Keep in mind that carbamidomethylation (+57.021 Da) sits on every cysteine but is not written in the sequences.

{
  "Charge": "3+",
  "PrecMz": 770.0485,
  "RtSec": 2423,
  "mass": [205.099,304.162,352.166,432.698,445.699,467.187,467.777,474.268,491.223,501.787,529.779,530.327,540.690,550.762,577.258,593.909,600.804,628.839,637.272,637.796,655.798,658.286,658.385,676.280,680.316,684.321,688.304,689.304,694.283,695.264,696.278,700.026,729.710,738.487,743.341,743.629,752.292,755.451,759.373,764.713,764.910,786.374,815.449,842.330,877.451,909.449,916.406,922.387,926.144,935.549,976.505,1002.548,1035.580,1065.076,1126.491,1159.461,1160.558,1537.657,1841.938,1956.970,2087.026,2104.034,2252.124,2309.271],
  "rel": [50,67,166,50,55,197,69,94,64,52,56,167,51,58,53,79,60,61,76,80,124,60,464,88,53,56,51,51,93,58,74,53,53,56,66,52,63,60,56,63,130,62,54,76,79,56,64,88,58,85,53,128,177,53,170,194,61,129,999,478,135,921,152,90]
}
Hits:
#1 GFFDPN(+0.98)THENLTYLQLLER (prob. 65%)
#2 GFFDPNTHENLTYLQLLER at M+1 (prob. 30%)
The 1 Da shift has two readings: isotope or deamidation.
Neutral mass: 2307.124 Da
Marked peaks (top candidate):
205.099  b2
304.162  y2
352.166  b3
467.187  b4
467.777  y7²⁺
530.327  y4
637.272  b11²⁺
658.385  y5
694.283  internal PN(+0.98)THEN
764.910  y12²⁺
1035.580  y8
1537.657  b13
1841.938  y15
1956.970  y16
2087.026  y17-NH3
2104.034  y17

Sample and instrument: Source species: Mus musculus. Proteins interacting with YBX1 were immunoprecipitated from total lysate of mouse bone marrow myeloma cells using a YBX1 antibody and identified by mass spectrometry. Recorded for this sample: material: bone marrow myeloma cells; treatment: immunoprecipitation with anti-YBX1 antibody; extract: YBX1 immunoprecipitate, in-gel trypsin digest. Digested with trypsin. Data were collected with CID fragmentation on Q Exactive HF.